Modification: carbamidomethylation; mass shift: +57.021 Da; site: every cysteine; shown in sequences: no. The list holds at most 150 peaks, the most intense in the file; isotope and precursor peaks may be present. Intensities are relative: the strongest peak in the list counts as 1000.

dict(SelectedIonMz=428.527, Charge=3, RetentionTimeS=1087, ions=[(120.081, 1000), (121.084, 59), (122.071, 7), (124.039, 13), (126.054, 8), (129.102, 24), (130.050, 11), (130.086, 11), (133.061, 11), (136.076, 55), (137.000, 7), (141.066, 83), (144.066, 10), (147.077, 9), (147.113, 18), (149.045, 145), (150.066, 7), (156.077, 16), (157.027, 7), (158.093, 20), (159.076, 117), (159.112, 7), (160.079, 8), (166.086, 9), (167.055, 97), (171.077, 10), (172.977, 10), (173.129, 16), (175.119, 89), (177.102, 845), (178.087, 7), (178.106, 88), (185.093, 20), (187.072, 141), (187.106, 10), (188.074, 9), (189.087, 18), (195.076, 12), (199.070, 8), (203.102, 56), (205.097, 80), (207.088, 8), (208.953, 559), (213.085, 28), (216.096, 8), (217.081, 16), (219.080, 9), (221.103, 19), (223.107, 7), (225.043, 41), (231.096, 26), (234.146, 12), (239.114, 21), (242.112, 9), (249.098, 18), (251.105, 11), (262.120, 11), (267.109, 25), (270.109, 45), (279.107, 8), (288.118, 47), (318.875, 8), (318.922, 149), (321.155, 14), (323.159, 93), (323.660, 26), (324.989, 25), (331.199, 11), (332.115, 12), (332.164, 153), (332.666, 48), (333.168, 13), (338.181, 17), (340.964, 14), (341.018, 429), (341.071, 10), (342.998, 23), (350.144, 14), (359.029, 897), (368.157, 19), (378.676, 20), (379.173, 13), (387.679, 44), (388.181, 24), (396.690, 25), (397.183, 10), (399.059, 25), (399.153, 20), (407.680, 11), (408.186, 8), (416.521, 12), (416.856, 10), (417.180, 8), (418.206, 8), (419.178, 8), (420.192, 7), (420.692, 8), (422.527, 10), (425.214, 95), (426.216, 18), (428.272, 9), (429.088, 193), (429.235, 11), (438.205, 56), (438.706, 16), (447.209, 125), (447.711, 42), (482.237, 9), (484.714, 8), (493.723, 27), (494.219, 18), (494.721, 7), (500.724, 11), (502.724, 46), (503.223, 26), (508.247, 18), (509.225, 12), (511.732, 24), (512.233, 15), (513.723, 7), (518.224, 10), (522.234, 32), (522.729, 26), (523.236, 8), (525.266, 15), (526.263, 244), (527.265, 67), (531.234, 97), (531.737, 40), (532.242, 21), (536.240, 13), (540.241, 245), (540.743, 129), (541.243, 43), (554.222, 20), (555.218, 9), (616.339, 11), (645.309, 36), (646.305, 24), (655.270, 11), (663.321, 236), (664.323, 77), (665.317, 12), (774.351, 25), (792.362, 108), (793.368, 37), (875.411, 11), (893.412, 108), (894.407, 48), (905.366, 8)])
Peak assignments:
m/z 120.081: immonium F
m/z 121.084: immonium F isotope
m/z 136.076: immonium Y
m/z 158.093: y1-NH3
m/z 159.076: internal-GE-CO
m/z 160.079: internal-GE-CO isotope
m/z 171.077: internal-TS-H2O
m/z 175.119: y1
m/z 177.102: a2
m/z 178.106: a2 isotope
m/z 187.072: internal-GE
m/z 188.074: internal-GE isotope
m/z 189.087: internal-TS
m/z 203.102: internal-ET-CO
m/z 205.097: b2
m/z 213.085: internal-ET-H2O
m/z 221.103: internal-HT-H2O
m/z 223.107: internal-SY-CO
m/z 231.096: internal-ET
m/z 239.114: internal-HT
m/z 249.098: internal-EH-H2O
m/z 251.105: internal-SY
m/z 262.120: b3
m/z 267.109: internal-EH
m/z 270.109: internal-GET-H2O
m/z 288.118: internal-GET
m/z 321.155: y2-NH3
m/z 323.159: y5-H2O²⁺
m/z 323.660: y5-H2O²⁺ isotope
m/z 332.164: y5²⁺
m/z 332.666: y5²⁺ isotope
m/z 333.168: y5²⁺ 2nd isotope
m/z 338.181: y2
m/z 350.144: internal-TEH-H2O
m/z 368.157: internal-TEH
m/z 387.679: y6-H2O²⁺
m/z 388.181: y6-H2O²⁺ isotope
m/z 396.690: y6²⁺
m/z 422.527: prec-H2O³⁺
m/z 425.214: y3
m/z 426.216: y3 isotope
m/z 438.205: y7-H2O²⁺
m/z 438.706: y7-H2O²⁺ isotope
m/z 447.209: y7²⁺
m/z 447.711: y7²⁺ isotope
m/z 502.724: y8-H2O²⁺
m/z 503.223: y8-H2O²⁺ isotope
m/z 508.247: y4-H2O
m/z 511.732: y8²⁺
m/z 512.233: y8²⁺ isotope
m/z 526.263: y4
m/z 527.265: y4 isotope
m/z 531.234: y9-H2O²⁺
m/z 531.737: y9-H2O²⁺ isotope
m/z 532.242: y9-H2O²⁺ 2nd isotope
m/z 540.241: y9²⁺
m/z 540.743: y9²⁺ isotope
m/z 541.243: y9²⁺ 2nd isotope
m/z 645.309: y5-H2O
m/z 663.321: y5
m/z 664.323: y5 isotope
m/z 774.351: y6-H2O
m/z 792.362: y6
m/z 793.368: y6 isotope
m/z 893.412: y7
m/z 894.407: y7 isotope
Suggested sequence: GFGETEHTSYR
Match confidence: 0.99
Modified residues: none | Theoretical neutral mass: 1282.5578 Da | Bonds covered: 9 of 10 | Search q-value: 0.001 | Neutral mass: 1282.559 Da | Order not shown by the fragments: G1-F2

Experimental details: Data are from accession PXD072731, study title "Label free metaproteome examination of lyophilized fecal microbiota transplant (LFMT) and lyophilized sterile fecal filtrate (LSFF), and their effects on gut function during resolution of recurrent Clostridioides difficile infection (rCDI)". The sample was sourced from Homo sapiens. Metaproteomics of stool from recurrent Clostridioides difficile infection patients treated with lyophilized fecal microbiota transplant (LFMT) or lyophilized sterile fecal filtrate (LSFF), at baseline and 24 weeks after treatment. The investigational products themselves were also compared, split into soluble and insoluble fractions. The runs here appear to be the investigational product fractions. Products resuspended in water, centrifuged into soluble and insoluble fractions; SDS boiling, bead-beating, FASP trypsin/LysC digestion, C18 cleanup; label-free DDA on Vanquish Neo nanoLC with EASY-Spray C18 column and Orbitrap Exploris 480. The protease used was trypsin. Instrument used: Orbitrap Exploris 480. Fragmentation used: HCD.